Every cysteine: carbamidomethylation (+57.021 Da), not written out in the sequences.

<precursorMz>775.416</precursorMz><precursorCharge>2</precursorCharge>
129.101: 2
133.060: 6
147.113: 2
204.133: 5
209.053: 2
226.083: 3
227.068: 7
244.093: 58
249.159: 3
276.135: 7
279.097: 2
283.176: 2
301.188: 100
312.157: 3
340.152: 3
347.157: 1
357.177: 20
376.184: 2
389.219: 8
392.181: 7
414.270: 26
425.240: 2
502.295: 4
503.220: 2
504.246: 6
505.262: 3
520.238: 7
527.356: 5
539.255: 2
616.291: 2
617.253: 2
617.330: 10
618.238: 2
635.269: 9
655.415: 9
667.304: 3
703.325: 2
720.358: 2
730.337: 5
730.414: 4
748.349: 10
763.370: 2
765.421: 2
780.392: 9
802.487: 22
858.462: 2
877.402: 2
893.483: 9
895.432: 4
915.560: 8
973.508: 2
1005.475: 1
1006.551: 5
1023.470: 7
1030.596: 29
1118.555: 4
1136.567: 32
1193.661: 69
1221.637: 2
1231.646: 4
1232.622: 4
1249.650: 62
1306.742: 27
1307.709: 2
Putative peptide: DQIYDIFQLLPGK [99%]
Monoisotopic mass: 1548.8188 Da
Intensity explained: 88%
Bond coverage: 11 of 12
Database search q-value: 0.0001
Neutral mass: 1548.817 Da
Order not fixed by the main ion series: D1-Q2
Fragment matches:
129.101: 2 <y1-H2O>
133.060: 6 <unassigned>
147.113: 2 <y1>
204.133: 5 <y2>
209.053: 2 <unassigned>
226.083: 3 <b2-H2O>
227.068: 7 <b2-NH3>
244.093: 58 <b2>
249.159: 3 <unassigned>
276.135: 7 <internal FQ>
279.097: 2 <internal YD>
283.176: 2 <y3-H2O>
301.188: 100 <y3>
312.157: 3 <unassigned>
340.152: 3 <b3-NH3>
347.157: 1 <unassigned>
357.177: 20 <b3>
376.184: 2 <internal DIF>
389.219: 8 <internal IFQ>
392.181: 7 <internal IYD>
414.270: 26 <y4>
425.240: 2 <unassigned>
502.295: 4 <unassigned>
503.220: 2 <b4-NH3>
504.246: 6 <internal DIFQ>
505.262: 3 <unassigned>
520.238: 7 <b4>
527.356: 5 <y5>
539.255: 2 <unassigned>
616.291: 2 <unassigned>
617.253: 2 <b5-H2O>
617.330: 10 <unassigned>
618.238: 2 <b5-NH3>
635.269: 9 <b5>
655.415: 9 <y6>
667.304: 3 <unassigned>
703.325: 2 <unassigned>
720.358: 2 <a6>
730.337: 5 <b6-H2O>
730.414: 4 <unassigned>
748.349: 10 <b6>
763.370: 2 <unassigned>
765.421: 2 <unassigned>
780.392: 9 <unassigned>
802.487: 22 <y7>
858.462: 2 <unassigned>
877.402: 2 <b7-H2O>
893.483: 9 <unassigned>
895.432: 4 <b7>
915.560: 8 <y8>
973.508: 2 <unassigned>
1005.475: 1 <b8-H2O>
1006.551: 5 <unassigned>
1023.470: 7 <b8>
1030.596: 29 <y9>
1118.555: 4 <b9-H2O>
1136.567: 32 <b9>
1193.661: 69 <y10>
1221.637: 2 <unassigned>
1231.646: 4 <b10-H2O>
1232.622: 4 <b10-NH3>
1249.650: 62 <b10>
1306.742: 27 <y11>
1307.709: 2 <unassigned>

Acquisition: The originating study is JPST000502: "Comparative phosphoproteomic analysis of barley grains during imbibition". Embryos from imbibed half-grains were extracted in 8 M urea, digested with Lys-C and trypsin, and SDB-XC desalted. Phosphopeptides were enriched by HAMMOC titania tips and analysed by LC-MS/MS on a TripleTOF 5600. Conditions of this sample: organism: Hordeum vulgare; strain: Golden Promise; material: embryo; extract: phosphopeptide enrichment (HAMMOC, titania). The proteins had been digested by trypsin. Instrument of acquisition: TripleTOF 5600.